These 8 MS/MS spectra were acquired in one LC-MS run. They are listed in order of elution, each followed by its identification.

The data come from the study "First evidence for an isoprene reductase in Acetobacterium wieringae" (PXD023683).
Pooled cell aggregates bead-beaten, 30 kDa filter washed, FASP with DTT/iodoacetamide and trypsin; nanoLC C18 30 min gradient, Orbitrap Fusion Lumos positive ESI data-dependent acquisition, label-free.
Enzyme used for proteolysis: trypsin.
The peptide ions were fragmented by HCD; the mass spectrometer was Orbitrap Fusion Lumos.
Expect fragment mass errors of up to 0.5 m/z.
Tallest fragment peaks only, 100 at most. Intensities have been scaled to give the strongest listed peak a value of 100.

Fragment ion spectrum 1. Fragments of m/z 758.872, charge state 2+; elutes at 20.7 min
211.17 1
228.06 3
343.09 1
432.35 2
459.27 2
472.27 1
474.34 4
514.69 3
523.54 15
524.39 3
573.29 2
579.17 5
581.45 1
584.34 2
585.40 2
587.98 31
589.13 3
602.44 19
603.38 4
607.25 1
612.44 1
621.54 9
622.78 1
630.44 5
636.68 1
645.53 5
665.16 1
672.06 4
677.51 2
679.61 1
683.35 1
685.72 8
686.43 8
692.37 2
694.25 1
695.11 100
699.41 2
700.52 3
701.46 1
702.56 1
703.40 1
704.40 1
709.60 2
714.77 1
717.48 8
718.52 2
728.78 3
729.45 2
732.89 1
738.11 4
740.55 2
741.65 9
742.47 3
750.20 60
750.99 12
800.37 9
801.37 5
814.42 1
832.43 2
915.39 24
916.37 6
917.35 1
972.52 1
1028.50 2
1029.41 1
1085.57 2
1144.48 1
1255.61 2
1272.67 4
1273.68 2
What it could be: {"VQDEGRDDGLREK": "99%"}
Formula: C60H101N21O25 | Monoisotopic mass: 1515.7277 Da | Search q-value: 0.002 | Precursor neutral mass: 1515.729 Da
Peak labels: 228.06: b2, 432.35: y3, 523.54: y9++, 587.98: y10++, 602.44: y5, 603.38: y5 isotope, 621.54: b11++, 645.53: y11++, 709.60: y12++, 717.48: y6, 718.52: y6 isotope, 750.20: p-H2O++, 800.37: b7, 801.37: b7 isotope, 832.43: y7, 915.39: b8, 916.37: b8 isotope, 972.52: b9, 1085.57: b10, 1272.67: y11-NH3, 1273.68: y11-NH3 isotope

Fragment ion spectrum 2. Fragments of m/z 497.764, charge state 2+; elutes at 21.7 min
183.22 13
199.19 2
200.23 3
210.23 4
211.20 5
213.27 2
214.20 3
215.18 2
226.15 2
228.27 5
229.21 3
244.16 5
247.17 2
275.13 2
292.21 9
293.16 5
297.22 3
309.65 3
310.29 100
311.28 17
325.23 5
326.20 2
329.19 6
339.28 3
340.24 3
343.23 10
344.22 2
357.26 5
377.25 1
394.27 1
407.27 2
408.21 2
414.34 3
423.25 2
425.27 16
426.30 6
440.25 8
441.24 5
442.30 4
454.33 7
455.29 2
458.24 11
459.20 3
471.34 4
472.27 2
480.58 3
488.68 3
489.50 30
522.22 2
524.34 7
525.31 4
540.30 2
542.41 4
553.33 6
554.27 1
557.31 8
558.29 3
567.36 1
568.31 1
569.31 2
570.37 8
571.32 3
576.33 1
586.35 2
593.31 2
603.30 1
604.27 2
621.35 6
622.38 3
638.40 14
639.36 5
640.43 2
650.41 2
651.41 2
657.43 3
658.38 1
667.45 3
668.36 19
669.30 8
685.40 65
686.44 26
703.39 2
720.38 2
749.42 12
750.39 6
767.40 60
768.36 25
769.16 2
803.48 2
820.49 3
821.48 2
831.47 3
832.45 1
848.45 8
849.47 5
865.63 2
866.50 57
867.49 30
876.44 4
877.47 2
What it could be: {"KVENVDYK": "99%"}
Formula: C44H71N11O15 | Monoisotopic mass: 993.5131 Da | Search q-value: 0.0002 | Precursor neutral mass: 993.513 Da
Peak labels: 200.23: a2, 210.23: b2-H2O, 211.20: b2-NH3, 228.27: b2, 292.21: y2-H2O, 310.29: y2, 329.19: a3, 339.28: b3-H2O, 340.24: b3-NH3, 343.23: b6++, 357.26: b3, 407.27: y3-H2O, 425.27: y3, 426.30: y3 isotope, 454.33: b4-NH3, 455.29: b4-NH3 isotope, 471.34: b4, 524.34: y4, 542.41: a5, 553.33: b5-NH3, 554.27: b5-NH3 isotope, 570.37: b5, 571.32: b5 isotope, 621.35: y5-NH3, 622.38: y5-NH3 isotope, 638.40: y5, 639.36: y5 isotope, 657.43: a6, 667.45: b6-H2O, 668.36: b6-NH3, 669.30: b6-NH3 isotope, 685.40: b6, 686.44: b6 isotope, 749.42: y6-H2O, 767.40: y6, 768.36: y6 isotope, 820.49: a7, 831.47: b7-NH3, 832.45: b7-NH3 isotope, 848.45: b7, 866.50: y7, 867.49: y7 isotope

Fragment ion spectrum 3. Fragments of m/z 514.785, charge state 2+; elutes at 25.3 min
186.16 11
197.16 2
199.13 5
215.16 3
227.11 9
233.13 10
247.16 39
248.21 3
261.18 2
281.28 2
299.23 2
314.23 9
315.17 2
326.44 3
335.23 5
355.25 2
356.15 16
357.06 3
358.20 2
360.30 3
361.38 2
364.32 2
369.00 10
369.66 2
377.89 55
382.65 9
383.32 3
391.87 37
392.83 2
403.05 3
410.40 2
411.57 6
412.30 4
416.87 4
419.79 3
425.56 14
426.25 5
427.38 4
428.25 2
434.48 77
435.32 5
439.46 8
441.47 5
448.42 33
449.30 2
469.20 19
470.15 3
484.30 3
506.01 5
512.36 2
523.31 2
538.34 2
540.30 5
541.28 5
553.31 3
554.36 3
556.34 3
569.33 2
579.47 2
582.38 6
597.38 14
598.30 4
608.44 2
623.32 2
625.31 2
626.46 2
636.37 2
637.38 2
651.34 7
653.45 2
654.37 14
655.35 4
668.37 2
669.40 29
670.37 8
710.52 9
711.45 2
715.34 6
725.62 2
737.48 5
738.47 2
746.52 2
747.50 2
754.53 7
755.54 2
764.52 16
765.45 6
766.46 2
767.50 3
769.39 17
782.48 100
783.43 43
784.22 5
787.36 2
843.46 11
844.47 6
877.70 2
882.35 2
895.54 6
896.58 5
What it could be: {"GKKPEEILD": "99%"}
Formula: C45H77N11O16 | Monoisotopic mass: 1027.5550 Da | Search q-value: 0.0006 | Precursor neutral mass: 1027.555 Da
Peak labels: 186.16: b2, 247.16: y2, 314.23: b3, 360.30: y3, 391.87: b7++, 448.42: b8++, 523.31: b5-NH3, 540.30: b5, 651.34: b6-H2O, 669.40: b6, 670.37: b6 isotope, 715.34: y6, 764.52: b7-H2O, 782.48: b7, 783.43: b7 isotope, 843.46: y7, 844.47: y7 isotope, 895.54: b8

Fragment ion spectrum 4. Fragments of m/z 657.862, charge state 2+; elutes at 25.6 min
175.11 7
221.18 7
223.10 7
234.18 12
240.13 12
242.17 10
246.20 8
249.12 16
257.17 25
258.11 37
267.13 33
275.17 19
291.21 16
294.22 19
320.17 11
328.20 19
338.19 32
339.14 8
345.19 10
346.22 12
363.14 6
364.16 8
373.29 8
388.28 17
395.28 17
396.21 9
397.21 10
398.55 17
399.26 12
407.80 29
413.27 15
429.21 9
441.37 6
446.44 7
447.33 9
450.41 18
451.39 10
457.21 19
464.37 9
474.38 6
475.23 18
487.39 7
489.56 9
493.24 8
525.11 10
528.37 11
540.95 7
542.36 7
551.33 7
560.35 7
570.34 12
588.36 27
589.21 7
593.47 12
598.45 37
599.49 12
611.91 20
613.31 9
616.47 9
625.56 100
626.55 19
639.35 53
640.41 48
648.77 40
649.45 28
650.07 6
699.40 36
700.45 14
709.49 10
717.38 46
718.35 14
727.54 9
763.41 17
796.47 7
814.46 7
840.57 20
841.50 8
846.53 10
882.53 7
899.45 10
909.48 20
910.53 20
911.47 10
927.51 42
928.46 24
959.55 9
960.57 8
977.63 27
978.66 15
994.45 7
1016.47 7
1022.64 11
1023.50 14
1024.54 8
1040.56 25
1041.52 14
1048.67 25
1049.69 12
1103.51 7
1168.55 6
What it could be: {"EHAHIEPIIQK": "99%"}
Formula: C59H95N17O17 | Monoisotopic mass: 1313.7092 Da | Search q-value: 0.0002 | Precursor neutral mass: 1313.709 Da
Peak labels: 249.12: b2-H2O, 257.17: y2-H2O, 267.13: b2, 275.17: y2, 320.17: b3-H2O, 338.19: b3, 388.28: y3, 447.33: a4, 457.21: b4-H2O, 475.23: b4, 489.56: y8++, 525.11: y9++, 560.35: a5, 570.34: b5-H2O, 588.36: b5, 589.21: b5 isotope, 593.47: y10++, 598.45: y5, 599.49: y5 isotope, 648.77: p-H2O++, 699.40: b6-H2O, 700.45: b6-H2O isotope, 709.49: y6-H2O, 717.38: b6, 718.35: b6 isotope, 727.54: y6, 796.47: b7-H2O, 814.46: b7, 840.57: y7, 841.50: y7 isotope, 909.48: b8-H2O, 927.51: b8, 928.46: b8 isotope, 977.63: y8, 978.66: y8 isotope, 1022.64: b9-H2O, 1040.56: b9, 1041.52: b9 isotope, 1048.67: y9, 1049.69: y9 isotope

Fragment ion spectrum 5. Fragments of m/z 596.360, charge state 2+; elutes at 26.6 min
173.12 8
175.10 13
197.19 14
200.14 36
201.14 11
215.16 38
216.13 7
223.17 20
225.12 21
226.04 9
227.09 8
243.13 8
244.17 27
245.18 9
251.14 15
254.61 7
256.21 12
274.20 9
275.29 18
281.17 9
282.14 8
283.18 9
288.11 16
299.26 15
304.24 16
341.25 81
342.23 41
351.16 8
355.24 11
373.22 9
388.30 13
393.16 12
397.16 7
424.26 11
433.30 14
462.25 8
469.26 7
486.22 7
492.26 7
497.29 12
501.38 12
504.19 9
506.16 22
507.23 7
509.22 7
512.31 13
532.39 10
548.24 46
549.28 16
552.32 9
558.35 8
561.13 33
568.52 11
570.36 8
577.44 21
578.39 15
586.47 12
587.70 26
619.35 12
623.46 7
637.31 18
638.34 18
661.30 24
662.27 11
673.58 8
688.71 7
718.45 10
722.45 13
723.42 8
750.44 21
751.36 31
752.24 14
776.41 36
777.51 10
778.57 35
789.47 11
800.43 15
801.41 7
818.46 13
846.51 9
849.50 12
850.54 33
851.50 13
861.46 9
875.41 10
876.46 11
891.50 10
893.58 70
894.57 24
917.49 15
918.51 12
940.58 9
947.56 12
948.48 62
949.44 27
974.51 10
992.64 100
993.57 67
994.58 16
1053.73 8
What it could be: {"AKVDYNLLKK": "99%"}
Formula: C55H94N14O15 | Monoisotopic mass: 1190.7023 Da | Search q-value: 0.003 | Precursor neutral mass: 1190.705 Da
Peak labels: 200.14: b2, 275.29: y2, 281.17: b3-H2O, 299.26: b3, 388.30: y3, 397.16: b4-NH3, 501.38: y4, 561.13: y9++, 577.44: b5, 587.70: p-H2O++, 778.57: y6, 893.58: y7, 894.57: y7 isotope, 917.49: b8, 992.64: y8, 993.57: y8 isotope

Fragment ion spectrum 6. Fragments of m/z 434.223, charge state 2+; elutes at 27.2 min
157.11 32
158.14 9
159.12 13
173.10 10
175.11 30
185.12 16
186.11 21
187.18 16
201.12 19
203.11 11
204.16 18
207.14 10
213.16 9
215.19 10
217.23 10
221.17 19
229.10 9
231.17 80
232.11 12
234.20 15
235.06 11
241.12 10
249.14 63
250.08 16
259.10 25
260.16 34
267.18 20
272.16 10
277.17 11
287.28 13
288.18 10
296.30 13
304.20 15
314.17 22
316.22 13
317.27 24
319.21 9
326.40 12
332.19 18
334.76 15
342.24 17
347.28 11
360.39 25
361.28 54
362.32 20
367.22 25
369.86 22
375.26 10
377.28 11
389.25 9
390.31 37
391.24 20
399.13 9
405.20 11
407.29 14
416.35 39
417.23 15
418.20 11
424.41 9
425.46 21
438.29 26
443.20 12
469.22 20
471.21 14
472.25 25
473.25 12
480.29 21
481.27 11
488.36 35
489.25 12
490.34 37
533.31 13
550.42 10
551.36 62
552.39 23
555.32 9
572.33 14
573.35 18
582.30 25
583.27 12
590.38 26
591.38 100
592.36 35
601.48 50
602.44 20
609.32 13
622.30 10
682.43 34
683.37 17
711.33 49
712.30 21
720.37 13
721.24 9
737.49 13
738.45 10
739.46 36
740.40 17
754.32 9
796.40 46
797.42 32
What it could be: {"AGGMAYGIK": "99%"}
Formula: C38H62N10O11S | Monoisotopic mass: 866.4320 Da | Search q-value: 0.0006 | Precursor neutral mass: 866.431 Da
Peak labels: 186.11: b3, 260.16: y2, 317.27: y3, 425.46: p-H2O++, 480.29: y4, 551.36: y5, 552.39: y5 isotope, 682.43: y6, 683.37: y6 isotope, 739.46: y7, 740.40: y7 isotope, 796.40: y8

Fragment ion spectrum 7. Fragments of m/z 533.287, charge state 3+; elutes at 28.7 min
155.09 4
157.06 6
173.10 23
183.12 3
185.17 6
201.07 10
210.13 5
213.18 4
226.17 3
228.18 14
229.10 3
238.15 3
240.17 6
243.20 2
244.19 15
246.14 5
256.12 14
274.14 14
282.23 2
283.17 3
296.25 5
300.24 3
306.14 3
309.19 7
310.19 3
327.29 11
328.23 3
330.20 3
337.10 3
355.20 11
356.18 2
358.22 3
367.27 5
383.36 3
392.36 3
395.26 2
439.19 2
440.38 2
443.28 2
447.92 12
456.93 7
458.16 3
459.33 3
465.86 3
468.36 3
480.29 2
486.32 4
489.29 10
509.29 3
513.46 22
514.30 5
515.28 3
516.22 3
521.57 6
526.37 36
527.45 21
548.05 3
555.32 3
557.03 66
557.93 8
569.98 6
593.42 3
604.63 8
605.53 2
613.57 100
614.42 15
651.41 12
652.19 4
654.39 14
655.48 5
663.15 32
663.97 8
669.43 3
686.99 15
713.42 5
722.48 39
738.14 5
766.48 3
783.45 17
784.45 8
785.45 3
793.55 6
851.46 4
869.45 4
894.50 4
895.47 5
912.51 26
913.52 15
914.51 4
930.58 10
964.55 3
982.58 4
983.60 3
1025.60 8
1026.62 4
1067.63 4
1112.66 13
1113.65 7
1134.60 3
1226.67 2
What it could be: {"DGTVLSIEEKPANPK": "99%"}
Formula: C69H116N18O25 | Monoisotopic mass: 1596.8359 Da | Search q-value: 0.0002 | Precursor neutral mass: 1596.839 Da
Peak labels: 155.09: b2-H2O, 173.10: b2, 226.17: y2-H2O, 244.19: y2, 246.14: a3, 256.12: b3-H2O, 274.14: b3, 355.20: b4-H2O, 356.18: b4-H2O isotope, 358.22: y3, 392.36: y7++, 447.92: y8-H2O++, 456.93: y8++, 486.32: b5, 509.29: y5-NH3, 513.46: y9++, 526.37: y5, 555.32: b6-H2O, 557.03: y10++, 613.57: y11++, 654.39: y6, 655.48: y6 isotope, 663.15: y12++, 713.42: y13++, 783.45: y7, 784.45: y7 isotope, 912.51: y8, 913.52: y8 isotope, 1025.60: y9, 1026.62: y9 isotope, 1112.66: y10, 1113.65: y10 isotope

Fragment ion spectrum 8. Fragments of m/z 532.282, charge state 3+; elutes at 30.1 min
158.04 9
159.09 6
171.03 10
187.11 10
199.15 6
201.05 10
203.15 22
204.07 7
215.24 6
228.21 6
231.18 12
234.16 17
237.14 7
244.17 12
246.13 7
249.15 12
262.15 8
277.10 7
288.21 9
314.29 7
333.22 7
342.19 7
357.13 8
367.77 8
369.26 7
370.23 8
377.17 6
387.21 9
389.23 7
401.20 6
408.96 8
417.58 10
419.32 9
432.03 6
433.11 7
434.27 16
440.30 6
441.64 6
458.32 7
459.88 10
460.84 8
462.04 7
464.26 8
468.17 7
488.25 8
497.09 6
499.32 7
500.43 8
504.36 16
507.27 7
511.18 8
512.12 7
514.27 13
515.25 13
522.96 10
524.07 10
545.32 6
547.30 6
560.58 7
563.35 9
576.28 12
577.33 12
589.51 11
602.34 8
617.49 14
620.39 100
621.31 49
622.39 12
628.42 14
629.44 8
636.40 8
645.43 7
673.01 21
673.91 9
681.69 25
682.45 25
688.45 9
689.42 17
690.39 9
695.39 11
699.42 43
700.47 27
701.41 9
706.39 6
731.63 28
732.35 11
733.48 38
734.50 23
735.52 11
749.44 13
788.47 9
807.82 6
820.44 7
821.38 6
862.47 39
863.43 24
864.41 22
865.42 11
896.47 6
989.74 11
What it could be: {"LKADAEAYLGETVSK": "99%"}
Formula: C70H115N17O25 | Monoisotopic mass: 1593.8250 Da | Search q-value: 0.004 | Precursor neutral mass: 1593.824 Da
Peak labels: 234.16: y2, 333.22: y3, 434.27: y4, 499.32: b5, 545.32: y5-H2O, 563.35: y5, 602.34: y6-H2O, 620.39: y6, 621.31: y6 isotope, 628.42: b6, 629.44: b6 isotope, 681.69: b13++, 699.42: b7, 733.48: y7, 734.50: y7 isotope, 862.47: b8, 863.43: b8 isotope, 896.47: y8